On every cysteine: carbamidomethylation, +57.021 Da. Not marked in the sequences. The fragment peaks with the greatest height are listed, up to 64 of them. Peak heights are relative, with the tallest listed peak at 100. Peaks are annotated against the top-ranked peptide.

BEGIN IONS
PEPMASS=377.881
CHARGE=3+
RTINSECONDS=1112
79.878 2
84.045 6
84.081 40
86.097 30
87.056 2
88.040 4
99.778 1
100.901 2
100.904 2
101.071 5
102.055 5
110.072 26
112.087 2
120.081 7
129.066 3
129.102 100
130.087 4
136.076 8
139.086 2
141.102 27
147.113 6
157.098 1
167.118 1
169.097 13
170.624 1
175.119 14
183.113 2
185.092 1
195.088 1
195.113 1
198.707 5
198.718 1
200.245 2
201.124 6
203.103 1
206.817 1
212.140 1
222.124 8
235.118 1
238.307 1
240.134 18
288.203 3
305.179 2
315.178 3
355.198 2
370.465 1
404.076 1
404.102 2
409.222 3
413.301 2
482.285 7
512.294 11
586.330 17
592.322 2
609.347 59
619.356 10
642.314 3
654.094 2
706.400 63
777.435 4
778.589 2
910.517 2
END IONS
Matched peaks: [(84.045, "imm. E-H2O"), (84.081, "imm. K-NH3"), (86.097, "imm. L/I"), (102.055, "a1"), (110.072, "imm. H"), (112.087, "imm. R-NH3"), (157.098, "int. PS-CO"), (167.118, "int. PP-CO"), (169.097, "b3-H2O²⁺"), (175.119, "y1"), (185.092, "int. PS"), (195.113, "int. PP"), (240.134, "b2-H2O"), (288.203, "y2"), (305.179, "y5²⁺"), (355.198, "b3"), (512.294, "y4"), (592.322, "y5-NH3"), (609.347, "y5"), (706.400, "y6"), (777.435, "y7")]
Candidate: EKPAPPSHLR - 99%
Theoretical neutral mass: 1130.6196 Da | Bond coverage: 6 of 9 | Organism: Schistosoma mansoni | Neutral mass: 1130.621 Da

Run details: organism=Schistosoma mansoni. Recorded for this sample: material: esophageal fragment; time: adult, 45 days after mouse infection. The peptides come from proteins digested with trypsin.